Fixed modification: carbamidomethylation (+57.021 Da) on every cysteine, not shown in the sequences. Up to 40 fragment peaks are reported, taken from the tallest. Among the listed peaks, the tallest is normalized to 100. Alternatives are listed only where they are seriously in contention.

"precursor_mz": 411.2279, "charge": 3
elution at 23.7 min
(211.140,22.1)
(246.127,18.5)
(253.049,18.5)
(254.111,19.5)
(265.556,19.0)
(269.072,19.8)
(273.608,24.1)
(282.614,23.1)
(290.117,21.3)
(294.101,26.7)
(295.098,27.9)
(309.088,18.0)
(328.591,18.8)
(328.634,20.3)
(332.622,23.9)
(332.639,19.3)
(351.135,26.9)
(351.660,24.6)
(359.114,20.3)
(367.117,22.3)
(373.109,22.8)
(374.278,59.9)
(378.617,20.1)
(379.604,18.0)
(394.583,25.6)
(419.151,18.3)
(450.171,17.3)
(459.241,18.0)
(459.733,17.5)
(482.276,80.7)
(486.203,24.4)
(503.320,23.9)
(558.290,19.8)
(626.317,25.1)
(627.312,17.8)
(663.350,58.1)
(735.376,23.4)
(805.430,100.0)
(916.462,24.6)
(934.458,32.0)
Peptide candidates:
1. AILEAACEVKK (near certain, 99%)
PTMs: only the fixed ones
Calculated monoisotopic mass: 1230.6642 Da
Bonds covered: 5 of 10
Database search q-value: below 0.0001
Measured neutral mass: 1230.662 Da
Labelled peaks: y3 +VKK 374.278; y4 +E 503.320; y5 +C 663.350; y7 +AA 805.430; y8 +E 934.458; y8-H2O 916.462

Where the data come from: The sample originates from Caulobacter vibrioides NA1000. Sample details: strain: NA1000; material: whole cells. enzyme=trypsin. Spectra from timsTOF Pro.